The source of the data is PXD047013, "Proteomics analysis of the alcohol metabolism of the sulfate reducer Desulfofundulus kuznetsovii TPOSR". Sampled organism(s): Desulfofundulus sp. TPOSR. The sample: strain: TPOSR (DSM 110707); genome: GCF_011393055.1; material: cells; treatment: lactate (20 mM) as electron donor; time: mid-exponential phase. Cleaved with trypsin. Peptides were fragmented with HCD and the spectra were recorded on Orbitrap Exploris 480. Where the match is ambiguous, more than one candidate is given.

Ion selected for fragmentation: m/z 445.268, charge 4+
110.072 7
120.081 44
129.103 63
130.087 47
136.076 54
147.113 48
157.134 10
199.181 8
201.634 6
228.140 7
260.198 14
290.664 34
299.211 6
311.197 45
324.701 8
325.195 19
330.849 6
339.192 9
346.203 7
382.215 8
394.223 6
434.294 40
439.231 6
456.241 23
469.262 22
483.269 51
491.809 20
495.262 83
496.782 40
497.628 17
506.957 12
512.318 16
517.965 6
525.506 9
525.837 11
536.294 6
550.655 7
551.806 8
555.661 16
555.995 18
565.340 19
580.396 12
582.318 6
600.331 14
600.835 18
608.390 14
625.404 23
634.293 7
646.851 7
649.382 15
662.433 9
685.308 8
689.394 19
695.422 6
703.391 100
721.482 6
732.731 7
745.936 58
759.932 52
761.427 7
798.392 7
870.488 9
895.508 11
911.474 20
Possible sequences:
#1 LIREHFDLRPAGIIK (prob. 0.99)
Modified residues: none
Elemental formula: C82H136N24O20
Backbone bonds with an ion: 10 of 14
Protein match: S-adenosylmethionine synthase (metK, A0A1M6I210)
Residues: 340-354
Residues the ladder does not order: R3-E4, L8-R9, P10-G12
Marked peaks: 110.07 = H immonium, 120.08 = F immonium, 129.10 = y1-H2O, 130.09 = y1-NH3, 147.11 = y1, 199.18 = a2, 260.20 = y2, 325.20 = b5(2+), 394.22 = b9(3+), 434.29 = y8(2+), 456.24 = b7(2+), 469.26 = b12(3+), 491.81 = y9(2+), 506.96 = b13(3+), 512.32 = b4, 517.97 = y13(3+), 536.29 = int IREH, 555.66 = y14(3+), 556.00 = y14(3+) M+1, 565.34 = y10(2+), 582.32 = b9-NH3(2+), 649.38 = b5, 689.39 = y12-H2O(2+), 703.39 = b12(2+), 759.93 = b13(2+), 911.47 = b7